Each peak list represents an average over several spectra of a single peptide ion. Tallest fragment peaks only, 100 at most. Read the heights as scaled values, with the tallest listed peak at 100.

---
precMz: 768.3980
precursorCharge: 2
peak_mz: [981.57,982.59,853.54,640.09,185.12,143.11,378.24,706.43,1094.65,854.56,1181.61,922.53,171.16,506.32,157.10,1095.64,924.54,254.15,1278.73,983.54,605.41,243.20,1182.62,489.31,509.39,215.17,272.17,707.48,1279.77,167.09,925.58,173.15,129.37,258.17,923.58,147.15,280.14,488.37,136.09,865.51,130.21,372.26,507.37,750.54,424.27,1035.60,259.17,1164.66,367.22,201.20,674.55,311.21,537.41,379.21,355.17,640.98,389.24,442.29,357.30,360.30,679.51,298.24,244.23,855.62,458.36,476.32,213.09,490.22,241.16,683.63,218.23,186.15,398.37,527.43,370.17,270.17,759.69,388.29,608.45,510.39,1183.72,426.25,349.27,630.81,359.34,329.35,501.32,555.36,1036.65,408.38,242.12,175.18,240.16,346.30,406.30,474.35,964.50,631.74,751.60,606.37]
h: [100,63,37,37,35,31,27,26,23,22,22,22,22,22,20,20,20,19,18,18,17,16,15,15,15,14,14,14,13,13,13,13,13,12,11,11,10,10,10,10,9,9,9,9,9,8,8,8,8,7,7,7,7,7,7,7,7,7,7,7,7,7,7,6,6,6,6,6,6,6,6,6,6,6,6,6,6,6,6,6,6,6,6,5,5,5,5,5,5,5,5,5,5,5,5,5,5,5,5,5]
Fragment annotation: a2 = 143.11, y1 = 147.15, b2 = 171.16, y2-NH3 = 201.20, y2 = 218.23, b3-H2O = 240.16, b3 = 258.17, b4 = 355.17, y3-H2O = 360.30, y3 = 378.24, y3 isotope = 379.21, b5-H2O = 424.27, b5 = 442.29, y4-H2O = 488.37, y4-NH3 = 489.31, y4-NH3 isotope = 490.22, y4 = 506.32, y4 isotope = 507.37, a6 = 527.43, b6-H2O = 537.41, b6 = 555.36, y5 = 605.41, y5 isotope = 606.37, y12^2 = 640.09, y6 = 706.43, y6 isotope = 707.48, y7 = 853.54, y7 isotope = 854.56, y8 = 924.54, y8 isotope = 925.58, y9-NH3 = 964.50, y9 = 981.57, y9 isotope = 982.59, y10 = 1094.65, y10 isotope = 1095.64, y11-NH3 = 1164.66, y11 = 1181.61, y11 isotope = 1182.62, y12 = 1278.73, y12 isotope = 1279.77
Candidates, best first:
1. GISPSIGAFTVQC(+57.02)AK (confidence 99%)
Matched intensity: 58% | Bonds covered: 13 of 14 | Residues the ladder does not order: G1-I2

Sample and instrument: The sample was taken from Zea mays. For these spectra the fragmentation method was HCD. Fragments were measured at unit resolution, so match them within 0.5 m/z.